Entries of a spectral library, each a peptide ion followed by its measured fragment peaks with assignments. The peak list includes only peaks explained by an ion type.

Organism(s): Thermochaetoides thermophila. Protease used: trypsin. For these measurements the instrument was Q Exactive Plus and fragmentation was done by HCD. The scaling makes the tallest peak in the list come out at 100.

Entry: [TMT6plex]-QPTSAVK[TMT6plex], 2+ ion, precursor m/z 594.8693
230.17 62 whole tag
330.23 27 a1
358.23 67 b1
376.27 30 y1
475.34 6 y2
546.38 5 y3
556.33 10 b3
585.86 6 parent-H2O++
586.36 13 parent-NH3++
633.41 7 y4
643.36 5 b4
714.40 16 b5
734.46 5 y5
831.51 100 y6
Match confidence: near certain, 99%

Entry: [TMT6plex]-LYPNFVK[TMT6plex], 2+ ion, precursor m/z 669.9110
120.08 9 imm(F)
136.08 8 imm(Y)
230.17 68 whole tag
315.26 21 a1
343.25 56 b1
376.27 62 y1
475.34 14 y2
478.32 15 a2
506.32 59 b2
622.41 10 y3
661.40 10 parent-NH3++
717.41 7 b4
736.46 9 y4
833.51 100 y5
836.48 7 a5
864.48 10 b5
963.55 12 b6
996.57 36 y6
Match confidence: near certain, 99%

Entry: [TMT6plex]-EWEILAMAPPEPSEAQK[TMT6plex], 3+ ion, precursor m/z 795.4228
104.05 8 imm(M)
159.09 2 imm(W)
169.10 2 int(AP)
195.11 4 int(PP)
199.11 3 int(PE-CO)
227.10 5 int(PE)
230.17 13 whole tag
324.15 18 int(PPE)
359.21 4 b1
376.27 17 y1
444.75 17 y6++
504.33 9 y2
545.29 3 b2
557.80 6 y8++
575.37 14 y3
606.33 100 y9++
637.28 3 int(PPEPSE)
646.33 2 a3
674.33 30 b3
704.41 6 y4
759.42 4 a4
787.42 57 b4
791.44 8 y5
888.50 55 y6
900.50 35 b5
971.54 71 b6
1017.54 7 y7
1074.58 3 a7
1102.58 28 b7
1114.59 26 y8
1173.61 22 b8
1211.64 36 y9
Match confidence: near certain, 99%